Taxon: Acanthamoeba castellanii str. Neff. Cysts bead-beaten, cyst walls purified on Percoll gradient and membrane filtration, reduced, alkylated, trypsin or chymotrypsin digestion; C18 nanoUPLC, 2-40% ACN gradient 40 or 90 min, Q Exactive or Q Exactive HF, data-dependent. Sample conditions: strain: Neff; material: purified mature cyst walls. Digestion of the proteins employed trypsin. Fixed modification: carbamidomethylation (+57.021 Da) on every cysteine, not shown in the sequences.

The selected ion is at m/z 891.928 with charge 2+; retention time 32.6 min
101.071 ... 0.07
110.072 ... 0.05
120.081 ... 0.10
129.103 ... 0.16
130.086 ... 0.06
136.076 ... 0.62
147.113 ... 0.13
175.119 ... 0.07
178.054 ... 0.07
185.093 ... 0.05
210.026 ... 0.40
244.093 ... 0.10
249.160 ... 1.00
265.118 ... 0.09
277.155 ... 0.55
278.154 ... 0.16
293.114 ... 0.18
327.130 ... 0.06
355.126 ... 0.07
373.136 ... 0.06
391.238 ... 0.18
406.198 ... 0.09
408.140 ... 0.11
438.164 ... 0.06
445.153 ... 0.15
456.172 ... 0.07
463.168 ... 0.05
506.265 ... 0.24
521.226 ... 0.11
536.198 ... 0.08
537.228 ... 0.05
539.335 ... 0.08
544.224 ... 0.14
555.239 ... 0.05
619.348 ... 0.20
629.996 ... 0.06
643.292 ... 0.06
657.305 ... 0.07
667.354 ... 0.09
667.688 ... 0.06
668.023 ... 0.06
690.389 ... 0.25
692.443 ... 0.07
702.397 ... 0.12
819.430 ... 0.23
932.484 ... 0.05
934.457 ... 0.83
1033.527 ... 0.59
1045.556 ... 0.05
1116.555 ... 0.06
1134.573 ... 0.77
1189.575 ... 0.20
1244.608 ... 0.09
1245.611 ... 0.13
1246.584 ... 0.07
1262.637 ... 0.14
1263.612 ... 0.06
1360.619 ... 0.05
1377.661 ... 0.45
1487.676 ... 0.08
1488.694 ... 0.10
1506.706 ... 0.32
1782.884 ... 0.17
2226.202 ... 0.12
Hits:
- IYEDQTVDEALDIMK: firm, 99%
PTMs: none; Calculated monoisotopic mass: 1781.8393 Da; Bonds covered: 13 of 14; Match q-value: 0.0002
Fragment assignments:
101.07: Imm-Q
129.10: y1-H2O
130.09: y1-NH3
136.08: Imm-Y
147.11: y1
244.09: int. DQ
249.16: a2
265.12: int. YE-CO
277.16: b2
278.15: y2
293.11: int. YE
355.13: int. EDQ-H2O
373.14: int. EDQ
391.24: y3
406.20: b3
408.14: int. YED
506.27: y4
521.23: b4
536.20: int. YEDQ
619.35: y5
690.39: y6
819.43: y7
934.46: y8
1033.53: y9
1116.56: y10-H2O
1134.57: y10
1245.61: y11-NH3
1262.64: y11
1377.66: y12
1506.71: y13